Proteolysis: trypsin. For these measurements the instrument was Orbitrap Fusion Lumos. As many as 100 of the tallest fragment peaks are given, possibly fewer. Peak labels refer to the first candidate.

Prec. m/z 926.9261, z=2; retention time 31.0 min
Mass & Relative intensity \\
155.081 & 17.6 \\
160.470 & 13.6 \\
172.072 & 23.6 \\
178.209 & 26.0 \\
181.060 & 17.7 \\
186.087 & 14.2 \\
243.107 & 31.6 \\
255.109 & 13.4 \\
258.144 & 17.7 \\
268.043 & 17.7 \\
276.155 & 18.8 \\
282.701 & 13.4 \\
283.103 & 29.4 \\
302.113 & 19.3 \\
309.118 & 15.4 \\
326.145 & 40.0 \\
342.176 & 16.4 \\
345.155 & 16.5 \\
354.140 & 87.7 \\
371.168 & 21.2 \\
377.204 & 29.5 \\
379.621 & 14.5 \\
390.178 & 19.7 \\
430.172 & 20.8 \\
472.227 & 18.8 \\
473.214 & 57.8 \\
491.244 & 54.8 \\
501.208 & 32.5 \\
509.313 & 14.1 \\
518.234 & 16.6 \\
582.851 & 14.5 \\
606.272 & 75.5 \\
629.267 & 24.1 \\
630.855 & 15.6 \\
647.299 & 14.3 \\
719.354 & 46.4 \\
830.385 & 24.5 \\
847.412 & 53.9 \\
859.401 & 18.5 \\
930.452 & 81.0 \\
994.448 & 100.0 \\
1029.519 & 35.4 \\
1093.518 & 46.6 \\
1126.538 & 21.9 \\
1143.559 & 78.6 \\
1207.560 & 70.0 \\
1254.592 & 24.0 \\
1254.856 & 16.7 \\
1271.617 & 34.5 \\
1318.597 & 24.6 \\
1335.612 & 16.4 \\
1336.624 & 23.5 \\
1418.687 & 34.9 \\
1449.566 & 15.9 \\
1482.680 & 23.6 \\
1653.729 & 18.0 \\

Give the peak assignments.
  276.155 y(2) +EK
  377.204 y(3) +T
  491.244 y(4) +N
  606.272 y(5) +D
  719.354 y(6) +L
  847.412 y(7) +Q
  994.448 y(8) +M(ox)
  1093.518 y(9) +V
  1207.560 y(10) +N
  1335.612 y(11) +Q
  1482.680 y(12) +F
  1653.729 y(14) +GN
  371.168 b(5)
  518.234 b(6) +F
  859.401 b(9) +QNV
  258.144 y(2)-H2O
  830.385 y(7)-NH3
  930.452 y(8)-CH4SO
  1029.519 y(9)-CH4SO
  1143.559 y(10)-CH4SO
  1271.617 y(11)-CH4SO
  1318.597 y(11)-NH3
  1418.687 y(12)-CH4SO
  354.140 b(5)-NH3
  501.208 b(6)-NH3
  629.267 b(7)-NH3
  172.072 internal-GN
  186.087 internal-GAG
  243.107 internal-QN
  342.176 internal-QNV
  390.178 internal-NFQ
  1336.624 y(11) iso1

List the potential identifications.
* AGAGNFQNVM(ox)QLDNTEK 99%

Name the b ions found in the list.
b5, b6 and b9.

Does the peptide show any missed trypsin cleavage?
None.